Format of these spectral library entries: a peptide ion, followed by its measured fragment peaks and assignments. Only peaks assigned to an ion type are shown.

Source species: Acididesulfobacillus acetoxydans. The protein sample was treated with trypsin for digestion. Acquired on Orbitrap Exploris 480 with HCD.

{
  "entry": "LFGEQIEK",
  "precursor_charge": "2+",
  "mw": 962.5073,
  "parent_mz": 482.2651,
  "mz": [101.072, 102.056, 120.081, 129.103, 130.087, 147.114, 187.072, 233.166, 258.147, 261.161, 276.156, 315.131, 334.141, 389.240, 428.217, 462.201, 500.280, 547.294, 558.262, 575.287, 646.347, 686.334, 703.365, 850.437],
  "rel": [7, 5, 60, 32, 16, 22, 3, 52, 7, 7, 8, 15, 3, 9, 5, 5, 3, 5, 3, 4, 8, 6, 100, 57],
  "assignment": ["Q immonium", "E immonium", "F immonium", "y1-H2O", "y1-NH3", "y1", "int(GE)", "a2", "y2-H2O", "b2", "y2", "int(GEQ)", "int(FGE)", "y3", "int(GEQI)", "int(FGEQ)", "y4-NH3", "a5", "b5-NH3", "b5", "y5", "y6-NH3", "y6", "y7"]
}
Match confidence: firm

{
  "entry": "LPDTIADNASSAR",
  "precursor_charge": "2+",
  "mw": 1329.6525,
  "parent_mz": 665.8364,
  "mz": [175.120, 183.150, 211.145, 314.137, 399.226, 409.211, 427.222, 522.294, 600.291, 605.304, 609.294, 656.837, 720.333, 791.370, 904.454, 1005.500, 1120.527, 1217.583],
  "rel": [39, 15, 8, 18, 9, 17, 15, 9, 23, 21, 50, 9, 25, 100, 29, 31, 44, 8],
  "assignment": ["y1", "a2", "b2", "int(PDT)", "a4", "b4-H2O", "b4", "b5-H2O", "y12-H2O^2+", "y6", "y12^2+", "prec-H2O^2+", "y7", "y8", "y9", "y10", "y11", "y12"]
}
Match confidence: firm

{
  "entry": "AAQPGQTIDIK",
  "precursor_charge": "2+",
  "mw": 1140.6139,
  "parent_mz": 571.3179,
  "mz": [101.072, 115.087, 129.103, 130.087, 143.082, 147.113, 186.089, 200.104, 215.140, 242.188, 243.146, 260.198, 271.142, 283.144, 375.225, 379.207, 384.190, 436.249, 488.310, 491.276, 497.273, 589.361, 612.304, 717.414, 774.442, 853.491, 854.463, 871.494, 982.529],
  "rel": [61, 16, 16, 5, 25, 16, 2, 6, 2, 3, 4, 28, 13, 10, 5, 2, 4, 12, 4, 12, 3, 8, 24, 3, 10, 4, 3, 100, 6],
  "assignment": ["Q immonium", "a2", "y1-H2O", "y1-NH3", "b2", "y1", "int(GQ)", "int(AQ)", "int(TI)", "y2-H2O", "a3", "y2", "b3", "int(QPG)", "y3", "y7-NH3^2+", "int(PGQT)", "y8^2+", "y4", "y9-H2O^2+", "int(PGQTI)", "y5", "int(PGQTID)", "y6", "y7", "y8-H2O", "y8-NH3", "y8", "y9-NH3"]
}
Match confidence: firm

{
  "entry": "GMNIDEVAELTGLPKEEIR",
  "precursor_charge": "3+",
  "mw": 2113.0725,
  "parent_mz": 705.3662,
  "mz": [161.076, 175.120, 189.071, 288.203, 303.114, 578.338, 678.389, 771.446, 849.967, 941.547, 1042.601, 1355.760, 1356.774],
  "rel": [69, 25, 39, 26, 62, 29, 41, 100, 38, 59, 67, 29, 34],
  "assignment": ["a2", "y1", "b2", "y2", "b3", "y10^2+", "y12^2+", "y6", "y15^2+", "y8", "y9", "y12", "y12 isotope"]
}
Match confidence: firm